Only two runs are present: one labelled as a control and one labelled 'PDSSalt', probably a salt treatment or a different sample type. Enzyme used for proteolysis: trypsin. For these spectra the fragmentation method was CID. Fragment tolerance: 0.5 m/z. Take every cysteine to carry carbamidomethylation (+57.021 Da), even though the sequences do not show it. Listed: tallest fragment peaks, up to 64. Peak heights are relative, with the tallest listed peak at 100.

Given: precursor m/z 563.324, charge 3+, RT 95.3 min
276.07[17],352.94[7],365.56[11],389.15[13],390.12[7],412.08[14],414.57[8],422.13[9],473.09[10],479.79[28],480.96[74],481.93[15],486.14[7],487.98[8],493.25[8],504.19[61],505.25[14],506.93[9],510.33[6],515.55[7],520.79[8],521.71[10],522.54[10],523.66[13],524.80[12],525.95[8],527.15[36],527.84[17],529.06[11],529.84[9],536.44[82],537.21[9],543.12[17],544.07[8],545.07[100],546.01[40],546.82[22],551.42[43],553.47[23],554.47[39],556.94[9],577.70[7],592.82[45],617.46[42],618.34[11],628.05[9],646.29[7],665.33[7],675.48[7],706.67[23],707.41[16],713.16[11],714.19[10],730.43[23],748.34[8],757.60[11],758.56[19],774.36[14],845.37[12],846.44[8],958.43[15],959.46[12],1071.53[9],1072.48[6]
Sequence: YLTEPAVALILDLTR, probability 0.99
Molecular formula: C78H130N18O23; Calculated monoisotopic mass: 1686.9556 Da; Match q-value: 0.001; Stretches of unproven order: Y1-P5, A6-V7
Matched peaks:
ion	m/z
y2+	276.07
y3+	389.15
y7++	422.13
b9++	479.79
y4-H2O+	486.14
y4+	504.19
y4+ iso1	505.25
b10-H2O++	527.15
b10++	536.44
y10++	543.12
b11++	592.82
y5+	617.46
y5+ iso1	618.34
y13++ or b13++	706.67
y6+	730.43
b14-H2O++	748.34
b14++	757.60
b7+	774.36
b8+	845.37
b8+ iso1	846.44
b9+	958.43
b10+	1071.53
b10+ iso1	1072.48